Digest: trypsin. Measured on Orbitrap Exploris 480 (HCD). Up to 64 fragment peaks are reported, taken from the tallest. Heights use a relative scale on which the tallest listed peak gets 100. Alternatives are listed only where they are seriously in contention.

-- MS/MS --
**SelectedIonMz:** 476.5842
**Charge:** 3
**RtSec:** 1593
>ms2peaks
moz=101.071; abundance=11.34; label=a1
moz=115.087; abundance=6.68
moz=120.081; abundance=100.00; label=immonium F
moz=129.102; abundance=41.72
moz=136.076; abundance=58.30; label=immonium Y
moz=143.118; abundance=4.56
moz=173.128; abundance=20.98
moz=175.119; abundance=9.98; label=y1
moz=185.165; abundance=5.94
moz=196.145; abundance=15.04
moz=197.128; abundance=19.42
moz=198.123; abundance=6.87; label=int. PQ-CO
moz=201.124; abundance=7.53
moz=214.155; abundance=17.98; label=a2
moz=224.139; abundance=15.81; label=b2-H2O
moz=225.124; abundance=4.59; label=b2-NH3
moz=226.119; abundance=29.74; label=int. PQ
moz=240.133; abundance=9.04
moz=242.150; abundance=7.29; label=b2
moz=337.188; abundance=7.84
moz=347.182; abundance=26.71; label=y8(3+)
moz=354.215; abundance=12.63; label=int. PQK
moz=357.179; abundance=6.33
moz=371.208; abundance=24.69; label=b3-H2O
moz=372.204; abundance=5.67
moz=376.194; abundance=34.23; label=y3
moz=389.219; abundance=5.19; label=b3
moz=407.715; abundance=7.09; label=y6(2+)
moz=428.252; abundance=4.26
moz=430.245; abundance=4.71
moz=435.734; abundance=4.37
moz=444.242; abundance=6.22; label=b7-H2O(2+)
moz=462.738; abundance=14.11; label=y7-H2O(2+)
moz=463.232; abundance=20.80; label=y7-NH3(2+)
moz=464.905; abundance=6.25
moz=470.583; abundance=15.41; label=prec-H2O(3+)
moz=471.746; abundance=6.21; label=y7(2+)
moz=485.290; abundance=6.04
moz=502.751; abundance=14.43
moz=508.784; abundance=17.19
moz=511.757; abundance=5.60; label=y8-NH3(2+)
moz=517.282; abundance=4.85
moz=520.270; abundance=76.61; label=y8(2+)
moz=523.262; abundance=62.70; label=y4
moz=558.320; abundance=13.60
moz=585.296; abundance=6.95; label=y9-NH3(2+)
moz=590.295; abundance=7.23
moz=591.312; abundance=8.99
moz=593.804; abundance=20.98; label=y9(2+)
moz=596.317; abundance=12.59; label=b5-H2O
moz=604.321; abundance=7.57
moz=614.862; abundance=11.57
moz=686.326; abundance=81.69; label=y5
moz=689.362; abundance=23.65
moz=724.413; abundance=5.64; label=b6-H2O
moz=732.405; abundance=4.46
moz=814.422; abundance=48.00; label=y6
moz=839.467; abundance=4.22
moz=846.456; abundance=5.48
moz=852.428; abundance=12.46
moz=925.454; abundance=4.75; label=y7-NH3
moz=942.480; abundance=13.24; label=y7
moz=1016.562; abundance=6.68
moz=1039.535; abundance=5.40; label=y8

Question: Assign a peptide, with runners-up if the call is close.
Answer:
#1 QLFPQKYFSNR: 0.90